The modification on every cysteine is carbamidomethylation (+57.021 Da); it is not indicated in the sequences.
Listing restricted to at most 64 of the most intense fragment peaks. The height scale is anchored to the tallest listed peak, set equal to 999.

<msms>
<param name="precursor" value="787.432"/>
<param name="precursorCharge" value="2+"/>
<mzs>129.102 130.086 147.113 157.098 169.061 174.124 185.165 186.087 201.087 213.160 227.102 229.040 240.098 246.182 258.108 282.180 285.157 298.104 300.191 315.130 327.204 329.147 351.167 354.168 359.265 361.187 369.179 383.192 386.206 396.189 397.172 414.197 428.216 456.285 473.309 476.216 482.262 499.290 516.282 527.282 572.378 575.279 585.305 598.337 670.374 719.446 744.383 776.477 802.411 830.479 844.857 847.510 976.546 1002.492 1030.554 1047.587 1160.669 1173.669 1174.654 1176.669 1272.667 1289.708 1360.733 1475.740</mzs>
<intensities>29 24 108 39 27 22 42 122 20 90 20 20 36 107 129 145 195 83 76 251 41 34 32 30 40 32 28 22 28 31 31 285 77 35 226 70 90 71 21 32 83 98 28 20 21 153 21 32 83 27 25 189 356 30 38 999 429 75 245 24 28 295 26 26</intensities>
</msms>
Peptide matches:
  VGQEIAEQFVNLVK, 99%
Elemental formula: C71H116N18O22
Theoretical neutral mass: 1572.8512 Da
Intensity explained: 78%
Cleavages seen: 12 of 13
From protein: D-3-phosphoglycerate dehydrogenase (LOC113496177, A0A7E5VS83)
Protein positions: 297-310
Precursor neutral mass: 1572.849 Da
Residues whose order the peaks leave open: V1-G2
What each peak is:
* 147.113 = y1
* 246.182 = y2
* 359.265 = y3
* 473.309 = y4
* 572.378 = y5
* 719.446 = y6
* 847.510 = y7
* 976.546 = y8
* 1047.587 = y9
* 1160.669 = y10
* 1289.708 = y11
* 157.098 = b2
* 285.157 = b3
* 414.197 = b4
* 527.282 = b5
* 1002.492 = b9
* 130.086 = y1-NH3
* 456.285 = y4-NH3
* 830.479 = y7-NH3
* 1030.554 = y9-NH3
* 396.189 = b4-H2O
* 397.172 = b4-NH3
* 129.102 = a2
* 386.206 = a4
* 499.290 = a5
* 185.165 = int. LV-CO
* 186.087 = int. GQ
* 201.087 = int. AE
* 213.160 = int. LV
* 240.098 = int. QE-H2O
* 258.108 = int. QE
* 315.130 = int. GQE
* 327.204 = int. VNL
* 329.147 = int. AEQ
* 361.187 = int. FVN
* 428.216 = int. GQEI
* 476.216 = int. AEQF

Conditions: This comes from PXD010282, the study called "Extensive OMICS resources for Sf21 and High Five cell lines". The study covers Spodoptera frugiperda and Trichoplusia ni. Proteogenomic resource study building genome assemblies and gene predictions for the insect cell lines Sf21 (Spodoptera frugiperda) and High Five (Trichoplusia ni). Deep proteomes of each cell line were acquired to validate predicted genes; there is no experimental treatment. The protease used was trypsin. Note that fragments of known charge are reported as if singly charged.